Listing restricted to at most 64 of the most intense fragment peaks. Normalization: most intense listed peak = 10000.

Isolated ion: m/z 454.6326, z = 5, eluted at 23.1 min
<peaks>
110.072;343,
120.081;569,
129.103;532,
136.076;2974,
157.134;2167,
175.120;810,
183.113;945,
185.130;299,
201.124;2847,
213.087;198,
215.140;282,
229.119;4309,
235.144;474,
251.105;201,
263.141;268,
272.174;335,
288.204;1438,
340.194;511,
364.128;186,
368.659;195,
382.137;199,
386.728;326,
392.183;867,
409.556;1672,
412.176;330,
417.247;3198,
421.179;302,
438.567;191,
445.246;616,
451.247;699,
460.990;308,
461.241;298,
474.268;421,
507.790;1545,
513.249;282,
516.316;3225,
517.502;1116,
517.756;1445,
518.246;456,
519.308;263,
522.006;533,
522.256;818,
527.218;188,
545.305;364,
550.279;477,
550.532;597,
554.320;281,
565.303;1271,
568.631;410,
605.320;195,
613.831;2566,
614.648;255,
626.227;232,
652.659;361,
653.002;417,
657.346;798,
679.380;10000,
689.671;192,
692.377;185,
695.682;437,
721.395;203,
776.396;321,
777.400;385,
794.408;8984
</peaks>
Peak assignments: 613.831: y10 2+; 157.134: a2; 409.556: y10 3+; 507.790: y8 2+; 565.303: y9 2+; 175.120: y1; 657.346: y11 2+; 451.247: y7 2+; 120.081: immonium F; 695.682: y17 3+; 568.631: y14 3+; 652.659: y16 3+; 110.072: immonium H; 386.728: y6 2+; 185.130: b2; 215.140: y5 3+; 721.395: y12 2+; 382.137: internal EDH; 605.320: y10-NH3 2+; 438.567: y11 3+; 364.128: internal EDH-H2O
Peptide call: AIEDHFDKSPDLEEQLRAR (prob. 99%)
Calculated monoisotopic mass: 2268.1135 Da
Explained intensity: 23%
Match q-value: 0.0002
From protein: UTP--glucose-1-phosphate uridylyltransferase (SAMN02745219_02181, A0A1M6I1H1)
Location: 62-80
Observed mass: 2268.127 Da

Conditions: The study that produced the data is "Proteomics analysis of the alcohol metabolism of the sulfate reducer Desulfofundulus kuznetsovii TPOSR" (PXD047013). Organism of origin: Desulfofundulus sp. TPOSR. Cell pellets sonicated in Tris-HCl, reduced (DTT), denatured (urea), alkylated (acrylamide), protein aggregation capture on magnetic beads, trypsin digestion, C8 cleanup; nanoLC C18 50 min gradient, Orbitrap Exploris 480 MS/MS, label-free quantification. Conditions of this sample: strain: TPOSR (DSM 110707); genome: GCF_011393055.1; material: cells; treatment: lactate (20 mM) as electron donor; time: mid-exponential phase. The peptides result from digestion with trypsin. Instrument = Orbitrap Exploris 480; fragmentation = HCD.